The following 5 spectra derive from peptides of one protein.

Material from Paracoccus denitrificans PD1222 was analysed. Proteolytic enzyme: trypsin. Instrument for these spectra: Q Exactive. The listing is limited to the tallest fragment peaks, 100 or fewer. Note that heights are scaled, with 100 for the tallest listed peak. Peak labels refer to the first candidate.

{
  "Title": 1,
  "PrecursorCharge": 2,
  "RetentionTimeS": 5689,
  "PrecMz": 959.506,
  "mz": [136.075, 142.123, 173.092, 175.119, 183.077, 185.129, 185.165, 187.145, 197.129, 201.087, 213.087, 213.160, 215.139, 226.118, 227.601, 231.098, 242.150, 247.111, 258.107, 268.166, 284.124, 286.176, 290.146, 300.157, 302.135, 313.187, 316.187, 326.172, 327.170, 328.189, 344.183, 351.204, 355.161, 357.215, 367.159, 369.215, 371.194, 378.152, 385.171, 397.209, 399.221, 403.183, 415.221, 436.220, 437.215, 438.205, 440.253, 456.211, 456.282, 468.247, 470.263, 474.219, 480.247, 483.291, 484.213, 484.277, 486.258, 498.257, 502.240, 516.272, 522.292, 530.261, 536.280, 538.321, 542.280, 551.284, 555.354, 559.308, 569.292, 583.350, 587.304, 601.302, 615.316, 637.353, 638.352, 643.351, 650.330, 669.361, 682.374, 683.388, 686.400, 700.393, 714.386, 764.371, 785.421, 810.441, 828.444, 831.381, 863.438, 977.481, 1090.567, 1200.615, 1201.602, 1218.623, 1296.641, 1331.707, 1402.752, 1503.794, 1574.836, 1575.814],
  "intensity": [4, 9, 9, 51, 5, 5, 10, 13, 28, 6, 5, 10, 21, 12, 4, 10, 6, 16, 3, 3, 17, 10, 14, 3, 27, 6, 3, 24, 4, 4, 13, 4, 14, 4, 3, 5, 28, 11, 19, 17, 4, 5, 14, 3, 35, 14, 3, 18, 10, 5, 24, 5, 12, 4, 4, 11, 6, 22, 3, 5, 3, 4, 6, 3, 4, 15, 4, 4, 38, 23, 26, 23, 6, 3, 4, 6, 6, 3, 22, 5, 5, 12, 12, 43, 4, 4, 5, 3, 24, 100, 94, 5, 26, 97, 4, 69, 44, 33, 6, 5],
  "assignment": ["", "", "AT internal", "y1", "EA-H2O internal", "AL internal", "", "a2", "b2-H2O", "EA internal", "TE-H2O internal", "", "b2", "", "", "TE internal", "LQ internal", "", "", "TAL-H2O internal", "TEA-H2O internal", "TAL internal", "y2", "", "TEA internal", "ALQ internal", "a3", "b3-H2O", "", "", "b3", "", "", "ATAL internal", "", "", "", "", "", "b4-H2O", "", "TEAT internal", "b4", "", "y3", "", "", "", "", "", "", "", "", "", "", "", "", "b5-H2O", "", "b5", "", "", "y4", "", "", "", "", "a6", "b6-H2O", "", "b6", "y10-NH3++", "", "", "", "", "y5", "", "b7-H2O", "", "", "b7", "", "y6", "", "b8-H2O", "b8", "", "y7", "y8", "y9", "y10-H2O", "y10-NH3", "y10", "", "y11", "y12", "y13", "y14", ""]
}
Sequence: LTEATALQLNVNNVFDR 99%

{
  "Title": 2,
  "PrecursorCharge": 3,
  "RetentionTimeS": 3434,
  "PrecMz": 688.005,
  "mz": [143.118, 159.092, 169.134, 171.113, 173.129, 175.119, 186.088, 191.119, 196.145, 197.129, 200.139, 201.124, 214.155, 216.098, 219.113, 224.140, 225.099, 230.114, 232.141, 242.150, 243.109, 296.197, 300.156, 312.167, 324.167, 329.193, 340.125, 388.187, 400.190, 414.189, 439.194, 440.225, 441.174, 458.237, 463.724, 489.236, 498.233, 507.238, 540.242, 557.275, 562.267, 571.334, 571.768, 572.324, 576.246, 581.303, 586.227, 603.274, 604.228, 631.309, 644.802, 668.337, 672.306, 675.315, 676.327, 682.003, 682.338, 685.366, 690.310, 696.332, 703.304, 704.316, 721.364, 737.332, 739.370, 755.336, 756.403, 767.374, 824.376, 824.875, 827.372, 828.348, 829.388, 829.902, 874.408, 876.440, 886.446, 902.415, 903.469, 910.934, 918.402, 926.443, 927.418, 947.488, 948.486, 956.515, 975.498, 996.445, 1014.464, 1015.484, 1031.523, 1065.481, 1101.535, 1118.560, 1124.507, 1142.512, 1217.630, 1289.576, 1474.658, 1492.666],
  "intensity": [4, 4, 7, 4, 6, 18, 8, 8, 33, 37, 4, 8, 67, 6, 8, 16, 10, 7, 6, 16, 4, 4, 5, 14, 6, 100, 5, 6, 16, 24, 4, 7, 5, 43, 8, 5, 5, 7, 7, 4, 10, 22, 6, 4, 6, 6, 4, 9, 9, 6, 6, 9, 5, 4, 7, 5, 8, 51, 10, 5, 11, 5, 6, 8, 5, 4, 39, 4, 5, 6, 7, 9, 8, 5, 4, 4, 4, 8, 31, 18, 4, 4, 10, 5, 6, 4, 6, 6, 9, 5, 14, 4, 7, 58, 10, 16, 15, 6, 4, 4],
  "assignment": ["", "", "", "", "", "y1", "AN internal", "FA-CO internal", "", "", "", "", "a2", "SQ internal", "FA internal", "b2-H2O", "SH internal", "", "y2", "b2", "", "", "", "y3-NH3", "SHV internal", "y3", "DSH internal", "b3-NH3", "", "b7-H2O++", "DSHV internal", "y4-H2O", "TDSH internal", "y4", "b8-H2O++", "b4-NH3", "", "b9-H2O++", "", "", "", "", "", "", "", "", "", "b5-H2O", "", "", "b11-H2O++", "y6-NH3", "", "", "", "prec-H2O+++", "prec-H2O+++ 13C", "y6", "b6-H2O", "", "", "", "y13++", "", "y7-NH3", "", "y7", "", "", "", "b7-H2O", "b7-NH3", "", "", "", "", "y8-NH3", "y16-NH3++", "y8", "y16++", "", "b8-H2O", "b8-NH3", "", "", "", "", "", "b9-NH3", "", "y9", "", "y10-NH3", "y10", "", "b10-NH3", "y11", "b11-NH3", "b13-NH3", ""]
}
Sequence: QIYTDSHVSQFANIEPGR 99%

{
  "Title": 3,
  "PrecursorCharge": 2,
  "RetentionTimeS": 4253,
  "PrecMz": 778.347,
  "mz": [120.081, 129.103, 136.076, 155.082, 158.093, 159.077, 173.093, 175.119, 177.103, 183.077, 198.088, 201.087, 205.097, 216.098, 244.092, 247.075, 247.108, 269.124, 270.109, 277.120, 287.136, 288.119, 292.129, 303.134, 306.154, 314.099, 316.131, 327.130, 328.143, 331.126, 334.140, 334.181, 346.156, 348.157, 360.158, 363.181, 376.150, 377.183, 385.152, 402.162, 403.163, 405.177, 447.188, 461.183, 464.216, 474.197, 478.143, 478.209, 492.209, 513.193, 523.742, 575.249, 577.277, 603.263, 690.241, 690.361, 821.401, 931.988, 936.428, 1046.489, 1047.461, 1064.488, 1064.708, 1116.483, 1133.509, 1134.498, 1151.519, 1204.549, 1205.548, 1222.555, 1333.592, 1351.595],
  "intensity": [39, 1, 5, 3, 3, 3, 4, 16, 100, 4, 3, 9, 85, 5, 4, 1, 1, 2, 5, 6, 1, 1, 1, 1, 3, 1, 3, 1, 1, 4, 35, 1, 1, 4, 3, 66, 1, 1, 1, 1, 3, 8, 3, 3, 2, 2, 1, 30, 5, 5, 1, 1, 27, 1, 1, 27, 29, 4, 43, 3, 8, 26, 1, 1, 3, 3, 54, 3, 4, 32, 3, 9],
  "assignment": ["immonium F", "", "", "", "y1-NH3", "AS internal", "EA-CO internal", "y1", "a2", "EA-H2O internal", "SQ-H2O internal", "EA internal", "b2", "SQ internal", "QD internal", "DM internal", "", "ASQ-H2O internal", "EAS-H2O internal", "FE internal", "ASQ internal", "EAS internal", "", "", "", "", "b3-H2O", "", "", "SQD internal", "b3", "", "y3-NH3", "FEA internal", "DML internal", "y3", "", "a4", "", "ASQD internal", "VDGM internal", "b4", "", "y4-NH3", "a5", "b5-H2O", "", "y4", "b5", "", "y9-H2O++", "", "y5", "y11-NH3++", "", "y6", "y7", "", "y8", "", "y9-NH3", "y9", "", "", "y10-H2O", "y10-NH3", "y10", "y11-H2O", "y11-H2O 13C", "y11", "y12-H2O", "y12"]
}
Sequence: GFEASQDMLVDGMR 99%

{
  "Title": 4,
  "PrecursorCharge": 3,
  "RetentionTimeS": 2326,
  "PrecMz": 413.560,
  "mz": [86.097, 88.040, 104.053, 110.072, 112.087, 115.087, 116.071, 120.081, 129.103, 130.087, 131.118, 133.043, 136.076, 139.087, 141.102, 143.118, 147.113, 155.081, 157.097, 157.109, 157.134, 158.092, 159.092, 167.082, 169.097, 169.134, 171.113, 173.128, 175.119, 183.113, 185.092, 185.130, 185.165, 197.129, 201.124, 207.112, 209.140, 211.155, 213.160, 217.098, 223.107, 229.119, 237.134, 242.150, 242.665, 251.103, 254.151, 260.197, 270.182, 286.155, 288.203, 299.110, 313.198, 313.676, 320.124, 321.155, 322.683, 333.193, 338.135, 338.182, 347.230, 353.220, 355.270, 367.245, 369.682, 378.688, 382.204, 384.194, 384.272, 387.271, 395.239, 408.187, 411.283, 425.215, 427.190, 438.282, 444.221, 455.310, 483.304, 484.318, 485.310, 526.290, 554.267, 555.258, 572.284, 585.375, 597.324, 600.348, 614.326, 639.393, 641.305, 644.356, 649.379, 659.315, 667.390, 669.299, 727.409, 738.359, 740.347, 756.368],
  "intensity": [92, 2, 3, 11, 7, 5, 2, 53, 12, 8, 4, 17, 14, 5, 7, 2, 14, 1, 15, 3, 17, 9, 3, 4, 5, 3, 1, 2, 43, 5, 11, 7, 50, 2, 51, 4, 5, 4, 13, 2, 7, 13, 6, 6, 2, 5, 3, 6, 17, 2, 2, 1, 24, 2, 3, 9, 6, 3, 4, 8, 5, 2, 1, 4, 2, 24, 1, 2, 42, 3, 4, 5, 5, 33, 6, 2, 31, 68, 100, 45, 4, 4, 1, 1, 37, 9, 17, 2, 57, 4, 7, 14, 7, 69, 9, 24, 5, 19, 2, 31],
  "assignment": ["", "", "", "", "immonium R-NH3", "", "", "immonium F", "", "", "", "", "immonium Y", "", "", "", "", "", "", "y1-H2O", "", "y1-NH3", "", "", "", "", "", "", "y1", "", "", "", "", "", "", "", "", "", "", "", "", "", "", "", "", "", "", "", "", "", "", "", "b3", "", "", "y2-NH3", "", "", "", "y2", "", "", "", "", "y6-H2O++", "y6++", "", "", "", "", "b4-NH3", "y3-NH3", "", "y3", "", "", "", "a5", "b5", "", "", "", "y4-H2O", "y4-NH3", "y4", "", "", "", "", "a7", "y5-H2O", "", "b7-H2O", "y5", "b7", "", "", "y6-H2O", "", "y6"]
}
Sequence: RVGVAPSFSYR 99%
Likely co-fragmented peptide: VIGLPGDR [z=2] - 213.160 (b2) | 270.182 (b3) | 444.221 (y4) | 614.326 (y6) | 727.409 (y7)

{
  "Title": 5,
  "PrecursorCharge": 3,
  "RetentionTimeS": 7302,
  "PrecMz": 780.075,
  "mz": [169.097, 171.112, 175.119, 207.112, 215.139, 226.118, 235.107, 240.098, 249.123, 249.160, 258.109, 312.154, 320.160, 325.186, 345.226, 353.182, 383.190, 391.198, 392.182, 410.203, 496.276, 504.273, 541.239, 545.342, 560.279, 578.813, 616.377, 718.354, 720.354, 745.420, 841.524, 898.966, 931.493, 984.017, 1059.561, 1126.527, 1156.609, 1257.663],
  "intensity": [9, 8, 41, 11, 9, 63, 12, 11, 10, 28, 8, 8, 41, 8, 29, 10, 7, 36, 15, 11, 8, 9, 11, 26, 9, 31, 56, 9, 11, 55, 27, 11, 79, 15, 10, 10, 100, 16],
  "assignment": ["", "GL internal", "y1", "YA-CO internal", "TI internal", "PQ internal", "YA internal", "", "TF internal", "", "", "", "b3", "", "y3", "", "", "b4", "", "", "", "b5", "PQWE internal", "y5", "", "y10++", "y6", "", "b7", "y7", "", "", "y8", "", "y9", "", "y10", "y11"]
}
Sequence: GVYALDTITFTPQWEATVGLR 99%

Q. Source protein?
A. TonB-dependent siderophore receptor (Pden_4373, A1BA93).

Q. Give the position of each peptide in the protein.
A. GFEASQDMLVDGMR (128-141), RVGVAPSFSYR (238-248), GVYALDTITFTPQWEATVGLR (450-470), LTEATALQLNVNNVFDR (707-723), QIYTDSHVSQFANIEPGR (724-741).

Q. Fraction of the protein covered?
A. They cover 81 of 751 residues (11%).